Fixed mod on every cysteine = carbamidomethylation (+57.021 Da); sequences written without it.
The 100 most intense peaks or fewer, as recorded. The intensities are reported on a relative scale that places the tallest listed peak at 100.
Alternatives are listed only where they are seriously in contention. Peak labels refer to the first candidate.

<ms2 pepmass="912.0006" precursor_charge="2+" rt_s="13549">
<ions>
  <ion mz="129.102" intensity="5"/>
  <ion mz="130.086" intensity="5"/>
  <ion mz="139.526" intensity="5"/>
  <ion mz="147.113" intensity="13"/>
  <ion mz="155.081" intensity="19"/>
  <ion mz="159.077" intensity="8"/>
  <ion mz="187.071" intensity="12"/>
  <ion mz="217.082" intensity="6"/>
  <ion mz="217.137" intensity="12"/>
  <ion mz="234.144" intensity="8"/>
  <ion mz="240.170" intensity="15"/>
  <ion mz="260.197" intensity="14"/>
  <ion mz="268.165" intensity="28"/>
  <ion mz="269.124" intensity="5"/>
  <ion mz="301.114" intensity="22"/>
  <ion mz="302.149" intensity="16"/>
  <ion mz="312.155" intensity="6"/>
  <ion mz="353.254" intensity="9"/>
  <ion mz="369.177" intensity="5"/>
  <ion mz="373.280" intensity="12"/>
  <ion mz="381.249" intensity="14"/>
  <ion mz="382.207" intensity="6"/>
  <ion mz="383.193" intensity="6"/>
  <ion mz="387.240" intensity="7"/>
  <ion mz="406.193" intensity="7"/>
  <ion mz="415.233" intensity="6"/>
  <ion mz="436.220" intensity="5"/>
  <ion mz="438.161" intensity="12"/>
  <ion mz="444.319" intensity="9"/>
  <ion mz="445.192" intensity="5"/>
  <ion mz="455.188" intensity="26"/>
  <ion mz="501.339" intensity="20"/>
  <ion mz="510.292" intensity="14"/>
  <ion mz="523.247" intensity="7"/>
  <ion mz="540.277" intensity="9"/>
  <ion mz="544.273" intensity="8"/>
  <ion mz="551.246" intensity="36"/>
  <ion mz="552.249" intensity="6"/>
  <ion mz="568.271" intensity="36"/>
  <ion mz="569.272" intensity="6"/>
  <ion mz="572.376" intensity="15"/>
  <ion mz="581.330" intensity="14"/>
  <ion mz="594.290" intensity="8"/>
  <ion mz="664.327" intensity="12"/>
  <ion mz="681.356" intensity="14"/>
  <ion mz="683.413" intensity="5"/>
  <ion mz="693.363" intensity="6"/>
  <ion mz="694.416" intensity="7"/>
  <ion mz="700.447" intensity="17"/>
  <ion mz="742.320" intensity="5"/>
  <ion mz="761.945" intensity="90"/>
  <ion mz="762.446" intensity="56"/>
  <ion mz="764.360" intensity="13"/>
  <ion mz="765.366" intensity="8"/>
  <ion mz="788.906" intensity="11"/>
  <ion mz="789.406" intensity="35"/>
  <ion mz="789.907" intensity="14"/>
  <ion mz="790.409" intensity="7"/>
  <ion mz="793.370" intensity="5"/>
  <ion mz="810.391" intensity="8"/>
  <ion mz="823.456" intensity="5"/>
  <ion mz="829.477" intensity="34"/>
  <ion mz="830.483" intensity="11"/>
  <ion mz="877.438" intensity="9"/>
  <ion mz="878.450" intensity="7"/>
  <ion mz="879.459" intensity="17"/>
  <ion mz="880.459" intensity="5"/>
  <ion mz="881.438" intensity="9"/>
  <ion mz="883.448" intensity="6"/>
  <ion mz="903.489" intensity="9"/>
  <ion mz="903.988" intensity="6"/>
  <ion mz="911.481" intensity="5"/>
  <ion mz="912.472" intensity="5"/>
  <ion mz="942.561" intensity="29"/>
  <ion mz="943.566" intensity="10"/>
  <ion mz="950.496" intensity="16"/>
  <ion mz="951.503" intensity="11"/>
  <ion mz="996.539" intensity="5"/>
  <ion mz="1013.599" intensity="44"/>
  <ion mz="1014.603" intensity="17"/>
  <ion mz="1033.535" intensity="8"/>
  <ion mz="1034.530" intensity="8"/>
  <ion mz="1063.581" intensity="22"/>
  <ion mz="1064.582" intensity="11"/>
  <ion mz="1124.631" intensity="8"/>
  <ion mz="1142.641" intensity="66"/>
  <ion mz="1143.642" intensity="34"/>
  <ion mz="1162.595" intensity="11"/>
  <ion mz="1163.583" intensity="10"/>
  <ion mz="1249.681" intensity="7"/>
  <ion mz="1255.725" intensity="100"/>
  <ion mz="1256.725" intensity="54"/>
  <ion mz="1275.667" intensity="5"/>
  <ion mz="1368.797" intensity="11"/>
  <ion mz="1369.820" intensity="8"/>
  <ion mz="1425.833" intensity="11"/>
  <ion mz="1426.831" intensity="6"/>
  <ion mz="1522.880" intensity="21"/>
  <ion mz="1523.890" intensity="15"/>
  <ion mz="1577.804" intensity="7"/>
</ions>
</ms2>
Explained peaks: y(1) +K 147.113 | y(2) +L 260.197 | y(3) +L 373.280 | y(4) +A 444.319 | y(5) +G 501.339 | y(6) +A 572.376 | y(8) +EQ 829.477 | y(9) +L 942.561 | y(10) +A 1013.599 | y(11) +E 1142.641 | y(12) +I 1255.725 | y(13) +I 1368.797 | y(14) +G 1425.833 | y(15) +P 1522.880 | y(15) 2+ 761.945 | b(2) +DA 187.071 | b(3) +N 301.114 | b(5) +PG 455.188 | b(6) +I 568.271 | b(7) +I 681.356 | b(8) +E 810.391 | b(9) +A 881.438 | y(1)-H2O 129.102 | y(1)-NH3 130.086 | y(7)-NH3 683.413 | y(11)-H2O 1124.631 | b(5)-NH3 438.161 | b(6)-NH3 551.246 | b(7)-NH3 664.327 | b(8)-NH3 793.370 | a(2) 159.077 | a(6) 540.277 | parent-NH3 2+ 903.489 | internal PG 155.081 | internal PGI 268.165 | internal NPG 269.124 | internal PGII 381.249 | internal NPGI 382.207 | internal PGIIE 510.292 | internal PGIIEA 581.330 | b(6)-NH3 isotope 552.249 | b(6) isotope 569.272 | y(15) 2+ isotope 762.446 | y(8) isotope 830.483 | parent-NH3 2+ isotope 903.988 | y(9) isotope 943.566 | y(10) isotope 1014.603 | y(11) isotope 1143.642 | y(12) isotope 1256.725 | y(14) isotope 1426.831 | y(15) isotope 1523.890
Sequence: DANPGIIEALEQAGALLK (prob. 99%)
Chemical formula: C80H135N21O27; Explained intensity: 70%; Bonds covered: 15 of 17; Stretches of unproven order: D1-A2, E11-Q12

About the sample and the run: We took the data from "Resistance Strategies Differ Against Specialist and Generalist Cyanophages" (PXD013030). Conditions of this sample: organism: Synechococcus; treatment: cyanophage infection. The digesting enzyme was trypsin. Tandem mass spectra were obtained on Q Exactive by means of HCD fragmentation.